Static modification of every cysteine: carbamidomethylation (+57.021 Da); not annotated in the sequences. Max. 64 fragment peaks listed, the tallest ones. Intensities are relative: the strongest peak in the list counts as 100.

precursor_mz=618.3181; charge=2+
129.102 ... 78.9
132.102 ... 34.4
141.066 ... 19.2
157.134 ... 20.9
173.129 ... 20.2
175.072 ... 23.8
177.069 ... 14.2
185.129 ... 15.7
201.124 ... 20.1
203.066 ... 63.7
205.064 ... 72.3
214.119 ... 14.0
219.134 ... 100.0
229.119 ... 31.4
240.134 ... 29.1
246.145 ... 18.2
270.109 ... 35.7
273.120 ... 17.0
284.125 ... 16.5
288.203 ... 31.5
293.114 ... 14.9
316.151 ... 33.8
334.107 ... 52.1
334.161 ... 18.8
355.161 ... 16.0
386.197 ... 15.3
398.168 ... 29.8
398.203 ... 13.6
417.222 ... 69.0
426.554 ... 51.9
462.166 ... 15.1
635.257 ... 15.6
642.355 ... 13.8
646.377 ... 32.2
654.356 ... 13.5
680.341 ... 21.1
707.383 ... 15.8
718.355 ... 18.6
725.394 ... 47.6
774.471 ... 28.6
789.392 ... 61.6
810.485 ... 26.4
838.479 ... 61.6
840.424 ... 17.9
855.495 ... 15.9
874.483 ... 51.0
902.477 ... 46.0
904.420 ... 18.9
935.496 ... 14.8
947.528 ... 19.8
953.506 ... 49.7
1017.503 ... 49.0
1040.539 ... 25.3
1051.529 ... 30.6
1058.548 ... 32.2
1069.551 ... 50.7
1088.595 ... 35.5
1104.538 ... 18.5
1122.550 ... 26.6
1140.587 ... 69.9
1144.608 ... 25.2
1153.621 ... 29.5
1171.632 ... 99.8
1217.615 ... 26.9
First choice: M(ox)GEQKKAIDSL
Conf.: 0.99
Mods: oxidation on M1
Calculated monoisotopic mass: 1234.6227 Da
Error: -0.9 ppm
Matched intensity: 47%
Bond coverage: 10 of 10
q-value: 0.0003
Source protein: Disease resistance R13L4/SHOC-2-like LRR domain-containing protein (CELE_F56A8.3, Q95ZS5)
Position in protein: 148-158
Species: Caenorhabditis elegans
Peak assignments: [(132.102, "y1"), (219.134, "y2"), (334.161, "y3"), (646.377, "y6"), (774.471, "y7"), (1088.595, "y10"), (205.064, "b2"), (334.107, "b3"), (462.166, "b4"), (718.355, "b6"), (789.392, "b7"), (902.477, "b8"), (1017.503, "b9"), (1104.538, "b10"), (201.124, "y2-H2O"), (316.151, "y3-H2O"), (141.066, "b2-CH4SO"), (270.109, "b3-CH4SO"), (398.168, "b4-CH4SO"), (654.356, "b6-CH4SO"), (725.394, "b7-CH4SO"), (386.197, "b7-H2O^2"), (838.479, "b8-CH4SO"), (953.506, "b9-CH4SO"), (1040.539, "b10-CH4SO"), (177.069, "a2"), (874.483, "a8")]

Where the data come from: Sample organism: Caenorhabditis elegans. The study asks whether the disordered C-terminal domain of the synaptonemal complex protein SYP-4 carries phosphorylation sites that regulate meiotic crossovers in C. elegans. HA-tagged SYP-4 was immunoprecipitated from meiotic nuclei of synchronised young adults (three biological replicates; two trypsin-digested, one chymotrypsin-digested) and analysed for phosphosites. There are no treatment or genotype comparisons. Meiotic nuclei isolated from young adults; anti-HA immunoprecipitation of SYP-4::HA, SDS-PAGE, in-gel trypsin or chymotrypsin digestion; nanoLC C18 (HSS T3) coupled to Orbitrap Fusion Lumos, positive mode, data-dependent MS/MS; Mascot search with phospho (STY). Experimental condition: strain: syp-4::ha(ie29); gfp::cosa-1(meIs8); genotype: HA-tagged SYP-4, GFP-tagged COSA-1; material: meiotic nuclei from germline; time: young adult (48 hours after L1); medium: peptone-enriched nematode growth medium with E. coli OP50; treatment: bait: anti-HA antibody (SYP-4::HA); extract: anti-HA immunoprecipitation, in-gel digestion. The protease here was chymotrypsin.